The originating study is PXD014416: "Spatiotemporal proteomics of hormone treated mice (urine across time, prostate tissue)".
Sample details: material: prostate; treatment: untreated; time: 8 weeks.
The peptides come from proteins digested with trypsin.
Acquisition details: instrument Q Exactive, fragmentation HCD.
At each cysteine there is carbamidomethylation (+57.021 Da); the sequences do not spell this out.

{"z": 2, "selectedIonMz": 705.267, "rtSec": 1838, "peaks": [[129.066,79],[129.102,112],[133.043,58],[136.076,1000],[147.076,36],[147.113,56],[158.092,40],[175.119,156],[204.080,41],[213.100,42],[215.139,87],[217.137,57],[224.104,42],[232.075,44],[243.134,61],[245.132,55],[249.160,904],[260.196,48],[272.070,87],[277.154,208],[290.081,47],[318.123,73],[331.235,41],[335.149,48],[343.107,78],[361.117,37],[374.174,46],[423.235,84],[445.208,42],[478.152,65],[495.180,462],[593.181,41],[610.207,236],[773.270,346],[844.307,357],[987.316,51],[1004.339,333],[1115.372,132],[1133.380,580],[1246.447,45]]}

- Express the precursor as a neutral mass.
  That works out to 1408.519 Da: (m/z − 1.00728) × 2.

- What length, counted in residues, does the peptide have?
  A total of 10 residues.

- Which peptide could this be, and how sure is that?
  YIECAYDCCR
Estimated probability: 99%
Other possibilities: n/a

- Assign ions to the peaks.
  175.119 (y_1), 335.149 (y_2), 495.180 (y_3), 610.207 (y_4), 773.270 (y_5), 844.307 (y_6), 1004.339 (y_7), 1133.380 (y_8), 277.154 (b_2), 158.092 (y_1-17), 318.123 (y_2-17), 478.152 (y_3-17), 593.181 (y_4-17), 987.316 (y_7-17), 1115.372 (y_8-18), 249.160 (a_2), 204.080 (int(CA-28)), 215.139 (int(IE-28)), 232.075 (int(CA)), 243.134 (int(IE)), 272.070 (int(EC-18)), 290.081 (int(EC)), 343.107 (int(ECA-18)), 361.117 (int(ECA)), 133.043 (immonium C(cam)), 136.076 (immonium Y)

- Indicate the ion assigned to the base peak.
  What appears at m/z 136.076 is immonium Y, namely the immonium ion of tyrosine.

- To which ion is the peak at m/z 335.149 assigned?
  Identity of m/z 335.149: y_2 - the last 2 residues (CR), charge 1+.

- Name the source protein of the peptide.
  Mucin-2 (Fcgbpl1, E9PVG8), residues 670 to 679.